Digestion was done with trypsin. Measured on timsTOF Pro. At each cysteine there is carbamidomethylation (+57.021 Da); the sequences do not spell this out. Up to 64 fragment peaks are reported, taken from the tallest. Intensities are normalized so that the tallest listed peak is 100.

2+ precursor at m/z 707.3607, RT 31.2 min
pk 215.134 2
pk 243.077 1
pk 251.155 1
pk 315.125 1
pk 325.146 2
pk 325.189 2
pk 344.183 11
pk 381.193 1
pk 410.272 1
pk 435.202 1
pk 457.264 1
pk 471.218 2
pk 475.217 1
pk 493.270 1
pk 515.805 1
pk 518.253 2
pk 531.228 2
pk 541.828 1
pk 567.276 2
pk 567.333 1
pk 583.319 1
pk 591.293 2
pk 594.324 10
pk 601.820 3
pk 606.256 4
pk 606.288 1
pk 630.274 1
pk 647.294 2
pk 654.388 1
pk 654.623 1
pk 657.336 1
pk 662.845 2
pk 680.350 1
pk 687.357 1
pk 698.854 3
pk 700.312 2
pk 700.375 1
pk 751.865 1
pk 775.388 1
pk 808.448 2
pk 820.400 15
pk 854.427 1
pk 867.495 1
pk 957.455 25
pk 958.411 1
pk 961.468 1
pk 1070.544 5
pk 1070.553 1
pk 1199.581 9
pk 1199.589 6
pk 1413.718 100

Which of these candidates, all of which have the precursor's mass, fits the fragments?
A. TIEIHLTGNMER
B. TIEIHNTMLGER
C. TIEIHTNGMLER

Option: A; peptide: TIEIHLTGNMER. Count the b and y ions that match: 10 for A, 7 for B and 7 for C.

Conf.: 99%
Fragment annotation:
y_3 435.202
y_5 606.256
y_7 820.400
y_8 957.455
y_9 1070.544
y_10 1199.581
b_3 344.183
b_4 457.264
b_5 594.324
b_7 808.448
y_4-H2O 531.228
y_10-H2O 2+ 591.293
parent-NH3 2+ 698.854
parent 1413.718